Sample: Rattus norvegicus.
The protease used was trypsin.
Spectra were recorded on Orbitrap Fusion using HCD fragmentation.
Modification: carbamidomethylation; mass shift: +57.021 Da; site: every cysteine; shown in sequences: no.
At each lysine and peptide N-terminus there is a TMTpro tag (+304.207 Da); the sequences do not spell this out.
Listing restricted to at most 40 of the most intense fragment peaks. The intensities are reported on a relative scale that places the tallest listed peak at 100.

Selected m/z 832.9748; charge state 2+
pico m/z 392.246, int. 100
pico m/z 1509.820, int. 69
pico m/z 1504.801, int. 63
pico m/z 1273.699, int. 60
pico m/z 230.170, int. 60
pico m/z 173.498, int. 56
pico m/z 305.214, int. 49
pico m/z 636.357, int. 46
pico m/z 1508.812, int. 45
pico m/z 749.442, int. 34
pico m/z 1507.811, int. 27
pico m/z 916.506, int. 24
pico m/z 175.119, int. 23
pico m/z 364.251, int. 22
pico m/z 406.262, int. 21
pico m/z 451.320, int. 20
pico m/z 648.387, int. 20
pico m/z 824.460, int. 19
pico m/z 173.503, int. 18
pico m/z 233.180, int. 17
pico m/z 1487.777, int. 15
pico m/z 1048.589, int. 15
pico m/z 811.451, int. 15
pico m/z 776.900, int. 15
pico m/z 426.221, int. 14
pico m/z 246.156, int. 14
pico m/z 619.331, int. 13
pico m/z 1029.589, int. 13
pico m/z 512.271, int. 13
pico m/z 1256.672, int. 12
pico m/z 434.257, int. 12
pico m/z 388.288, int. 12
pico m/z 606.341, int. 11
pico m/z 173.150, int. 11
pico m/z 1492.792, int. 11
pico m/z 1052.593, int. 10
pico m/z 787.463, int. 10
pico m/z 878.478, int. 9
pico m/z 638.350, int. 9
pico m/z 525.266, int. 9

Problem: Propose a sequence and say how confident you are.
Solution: {"SPQGLELPLHNR": "secure"}

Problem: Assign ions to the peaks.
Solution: 392.246 b1 | 1273.699 y11 | 305.214 intact tag | 636.357 y5 | 749.442 y6 | 916.506 b6 | 175.119 y1 | 364.251 a1 | 824.460 p-NH3^2 | 1048.589 y9 | 426.221 y3 | 619.331 y5-NH3 | 1029.589 b7 | 1256.672 y11-NH3 | 787.463 b5 | 878.478 y7 | 638.350 int PQGLEL | 525.266 int PQGLE

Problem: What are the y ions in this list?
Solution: y1, y3, y5, y6, y7, y9 and y11.

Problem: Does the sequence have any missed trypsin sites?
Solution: It has none.

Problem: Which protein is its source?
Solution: Ankyrin 2 (Ank2, F1M5N3), residues 2365 to 2376; the same sequence is also encoded elsewhere (other genes: 1).

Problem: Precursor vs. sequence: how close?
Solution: Compared with the calculated m/z (832.9738), the error amounts to +1.2 ppm.